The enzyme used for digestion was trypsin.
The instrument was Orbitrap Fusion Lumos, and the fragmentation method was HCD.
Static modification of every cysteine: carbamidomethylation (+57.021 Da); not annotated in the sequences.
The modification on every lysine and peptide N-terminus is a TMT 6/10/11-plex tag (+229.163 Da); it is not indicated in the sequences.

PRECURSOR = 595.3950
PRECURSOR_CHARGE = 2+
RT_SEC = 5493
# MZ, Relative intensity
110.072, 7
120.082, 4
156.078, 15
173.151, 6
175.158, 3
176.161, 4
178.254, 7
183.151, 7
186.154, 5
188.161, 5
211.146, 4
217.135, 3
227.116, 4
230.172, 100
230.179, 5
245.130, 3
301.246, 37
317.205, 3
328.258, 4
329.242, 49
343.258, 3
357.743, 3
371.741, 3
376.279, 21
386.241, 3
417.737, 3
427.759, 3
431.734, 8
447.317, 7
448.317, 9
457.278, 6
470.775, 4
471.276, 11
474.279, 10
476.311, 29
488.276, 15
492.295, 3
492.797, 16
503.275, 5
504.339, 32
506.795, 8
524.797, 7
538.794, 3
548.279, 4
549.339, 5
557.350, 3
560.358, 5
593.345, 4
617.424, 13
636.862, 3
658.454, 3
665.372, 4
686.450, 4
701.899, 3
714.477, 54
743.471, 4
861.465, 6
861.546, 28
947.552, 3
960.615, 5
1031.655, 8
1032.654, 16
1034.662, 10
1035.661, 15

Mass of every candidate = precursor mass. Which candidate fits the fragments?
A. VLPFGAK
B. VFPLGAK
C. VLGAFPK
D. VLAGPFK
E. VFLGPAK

It's B: VFPLGAK. Per candidate, the matched b and y ions number 7 for A, 11 for B, 3 for C, 3 for D and 8 for E.

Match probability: 0.99
Fragment assignments:
- 376.28: y1
- 447.32: y2
- 504.34: y3
- 617.42: y4
- 714.48: y5
- 357.74: y5^2
- 861.55: y6
- 329.24: b1
- 476.31: b2
- 686.45: b4
- 743.47: b5
- 301.25: a1
- 448.32: a2
- 658.45: a4
- 183.15: int. PL-CO
- 211.15: int. PL
- 217.14: int. FP-CO
- 245.13: int. FP
- 120.08: immonium F
- 230.17: tag ion